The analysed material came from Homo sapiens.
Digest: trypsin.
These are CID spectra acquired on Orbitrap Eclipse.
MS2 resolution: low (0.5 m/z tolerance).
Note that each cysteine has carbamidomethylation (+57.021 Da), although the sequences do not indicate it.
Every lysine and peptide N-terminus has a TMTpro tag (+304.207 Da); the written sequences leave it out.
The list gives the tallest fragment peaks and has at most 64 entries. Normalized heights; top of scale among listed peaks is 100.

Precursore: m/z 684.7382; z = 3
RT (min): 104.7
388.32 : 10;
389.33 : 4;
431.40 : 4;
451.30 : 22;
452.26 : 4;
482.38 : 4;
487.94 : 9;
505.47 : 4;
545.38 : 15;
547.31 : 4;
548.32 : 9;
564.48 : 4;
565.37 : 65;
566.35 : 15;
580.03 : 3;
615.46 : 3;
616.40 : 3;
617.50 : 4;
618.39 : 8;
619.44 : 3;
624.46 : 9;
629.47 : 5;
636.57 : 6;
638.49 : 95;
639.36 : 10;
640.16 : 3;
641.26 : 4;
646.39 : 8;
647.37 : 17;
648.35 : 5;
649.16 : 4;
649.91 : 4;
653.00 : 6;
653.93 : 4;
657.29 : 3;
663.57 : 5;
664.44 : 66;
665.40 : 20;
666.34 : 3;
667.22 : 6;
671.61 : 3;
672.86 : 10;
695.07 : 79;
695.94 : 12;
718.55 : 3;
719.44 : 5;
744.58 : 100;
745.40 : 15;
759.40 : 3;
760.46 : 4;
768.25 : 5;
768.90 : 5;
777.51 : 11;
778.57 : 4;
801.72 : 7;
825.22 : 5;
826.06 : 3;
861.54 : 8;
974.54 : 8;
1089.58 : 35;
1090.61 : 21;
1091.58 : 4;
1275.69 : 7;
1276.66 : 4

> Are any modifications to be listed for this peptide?
None.

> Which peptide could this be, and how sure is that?
SILDQLDWIVNK
Match probability: 99%

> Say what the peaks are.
{"451.30": "y1", "565.37": "y2", "664.44": "y3", "777.51": "y4", "482.38": "y5++", "505.47": "b2", "618.39": "b3", "861.54": "b5", "974.54": "b6", "487.94": "b6++", "1089.58": "b7", "545.38": "b7++", "1275.69": "b8", "638.49": "b8++", "695.07": "b9++", "744.58": "b10++", "547.31": "y2-H2O", "548.32": "y2-NH3", "646.39": "y3-H2O", "647.37": "y3-NH3", "760.46": "y4-NH3", "452.26": "y1 isotope", "566.35": "y2 isotope", "619.44": "b3 isotope", "648.35": "y3-NH3 isotope", "665.40": "y3 isotope", "778.57": "y4 isotope", "1090.61": "b7 isotope", "1276.66": "b8 isotope"}

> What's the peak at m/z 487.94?
At m/z 487.94 the ion is b6++, which denotes the first 6 residues (SILDQL), charge 2+.

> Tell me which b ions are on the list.
b2, b3, b5, b6, b7, b8, b9 and b10.

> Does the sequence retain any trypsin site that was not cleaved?
It has none.